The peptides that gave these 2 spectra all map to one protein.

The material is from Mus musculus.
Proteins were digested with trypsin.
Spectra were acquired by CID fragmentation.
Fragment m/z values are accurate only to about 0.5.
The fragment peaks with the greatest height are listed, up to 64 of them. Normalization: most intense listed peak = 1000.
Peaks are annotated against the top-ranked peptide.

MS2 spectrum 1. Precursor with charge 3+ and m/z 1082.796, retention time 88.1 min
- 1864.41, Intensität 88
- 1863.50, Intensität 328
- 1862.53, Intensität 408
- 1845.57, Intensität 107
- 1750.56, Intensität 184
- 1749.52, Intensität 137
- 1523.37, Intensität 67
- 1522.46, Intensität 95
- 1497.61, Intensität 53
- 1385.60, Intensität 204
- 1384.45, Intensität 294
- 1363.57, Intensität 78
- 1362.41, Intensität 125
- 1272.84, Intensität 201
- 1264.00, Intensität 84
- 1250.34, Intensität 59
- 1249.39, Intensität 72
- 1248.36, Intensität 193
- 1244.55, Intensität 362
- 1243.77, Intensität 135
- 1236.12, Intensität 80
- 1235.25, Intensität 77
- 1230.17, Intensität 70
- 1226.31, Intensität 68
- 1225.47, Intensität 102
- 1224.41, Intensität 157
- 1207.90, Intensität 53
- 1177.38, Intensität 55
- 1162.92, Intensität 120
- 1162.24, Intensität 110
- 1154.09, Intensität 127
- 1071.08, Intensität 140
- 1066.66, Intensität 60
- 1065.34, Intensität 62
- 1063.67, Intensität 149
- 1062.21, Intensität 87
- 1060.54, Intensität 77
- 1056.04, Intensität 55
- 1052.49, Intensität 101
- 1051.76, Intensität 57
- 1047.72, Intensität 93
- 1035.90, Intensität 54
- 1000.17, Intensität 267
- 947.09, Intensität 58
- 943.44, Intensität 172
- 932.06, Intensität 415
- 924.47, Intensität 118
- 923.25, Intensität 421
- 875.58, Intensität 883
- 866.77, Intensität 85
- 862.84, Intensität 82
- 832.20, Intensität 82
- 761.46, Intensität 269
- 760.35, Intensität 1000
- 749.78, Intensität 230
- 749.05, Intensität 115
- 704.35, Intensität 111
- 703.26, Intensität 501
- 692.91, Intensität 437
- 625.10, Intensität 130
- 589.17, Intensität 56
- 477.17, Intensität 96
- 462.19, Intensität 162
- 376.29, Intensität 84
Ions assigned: 376.29 = y1, 477.17 = y2, 703.26 = y4, 760.35 = y5, 923.25 = y6, 462.19 = y6(2+), 1052.49 = y7, 1224.41 = y9, 1384.45 = y10, 692.91 = y10(2+), 1497.61 = y11, 862.84 = y13(2+), 1000.17 = y15(2+), 1035.90 = y16(2+), 1207.90 = y19(2+), 832.20 = b6, 947.09 = b7, 1062.21 = b8, 1177.38 = b9, 1248.36 = b10, 1362.41 = b11, 1522.46 = b12, 1749.52 = b14, 875.58 = b14(2+), 1862.53 = b15, 932.06 = b15(2+), 1162.92 = b19(2+), 1243.77 = b20(2+), 1230.17 = b10-H2O, 1845.57 = b15-NH3, 1272.84 = b21(2+) or y20(2+), 704.35 = y4 M+1, 761.46 = y5 M+1, 1225.47 = y9 M+1, 1249.39 = b10 M+1, 1363.57 = b11 M+1, 1523.37 = b12 M+1, 1750.56 = b14 M+1, 1863.50 = b15 M+1
Leading candidate: (+229.16)-EDDGGEDDDANC(+57.02)NLIC(+57.02)GDEYGPETK(+229.16), 99%

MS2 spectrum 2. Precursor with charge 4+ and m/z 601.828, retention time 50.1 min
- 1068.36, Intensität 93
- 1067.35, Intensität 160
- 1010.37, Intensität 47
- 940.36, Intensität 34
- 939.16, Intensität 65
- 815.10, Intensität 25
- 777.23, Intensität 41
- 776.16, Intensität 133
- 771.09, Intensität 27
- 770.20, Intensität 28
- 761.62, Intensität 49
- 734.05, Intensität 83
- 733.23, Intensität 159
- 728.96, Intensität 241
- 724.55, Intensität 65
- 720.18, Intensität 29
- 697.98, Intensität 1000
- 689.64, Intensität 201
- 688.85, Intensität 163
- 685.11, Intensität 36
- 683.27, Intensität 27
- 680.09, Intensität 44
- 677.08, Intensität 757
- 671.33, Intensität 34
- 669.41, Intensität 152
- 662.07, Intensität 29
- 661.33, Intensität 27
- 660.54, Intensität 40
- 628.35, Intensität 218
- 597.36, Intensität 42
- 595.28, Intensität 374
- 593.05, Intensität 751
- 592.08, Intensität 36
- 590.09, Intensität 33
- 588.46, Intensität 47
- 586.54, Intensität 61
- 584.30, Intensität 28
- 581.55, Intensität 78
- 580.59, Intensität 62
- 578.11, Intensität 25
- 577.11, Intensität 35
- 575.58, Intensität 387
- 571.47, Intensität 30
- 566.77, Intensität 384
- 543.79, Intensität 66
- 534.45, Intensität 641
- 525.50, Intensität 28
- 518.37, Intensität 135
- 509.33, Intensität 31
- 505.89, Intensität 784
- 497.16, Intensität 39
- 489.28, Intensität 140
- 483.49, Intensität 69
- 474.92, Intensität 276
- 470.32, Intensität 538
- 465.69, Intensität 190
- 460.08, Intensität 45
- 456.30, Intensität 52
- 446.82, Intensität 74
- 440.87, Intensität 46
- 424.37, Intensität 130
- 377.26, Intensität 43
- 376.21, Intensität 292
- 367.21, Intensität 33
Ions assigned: 376.21 = y1, 424.37 = y3(2+), 474.92 = y4(2+), 518.37 = y5(2+), 669.41 = y8(2+), 697.98 = y9(2+), 465.69 = y9(3+), 489.28 = y10(3+), 662.07 = b4, 776.16 = b5, 939.16 = b6, 470.32 = b6(2+), 1010.37 = b7, 1067.35 = b8, 534.45 = b8(2+), 628.35 = b10(2+), 728.96 = b12(2+), 688.85 = y9-H2O(2+), 497.16 = b3-H2O, 575.58 = y6(2+) or y12-H2O(3+), 733.23 = y2 or y10(2+), 377.26 = y1 M+1, 777.23 = b5 M+1, 940.36 = b6 M+1, 1068.36 = b8 M+1
Leading candidate: (+229.16)-VEGFNYAGMGNSTNK(+229.16)K(+229.16), 99%

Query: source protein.
ATP-dependent RNA helicase A (Dhx9, O70133).

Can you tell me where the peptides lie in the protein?
VEGFNYAGMGNSTNKK (40-55), EDDGGEDDDANCNLICGDEYGPETK (599-623).

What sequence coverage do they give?
41 of 1380 residues (3%).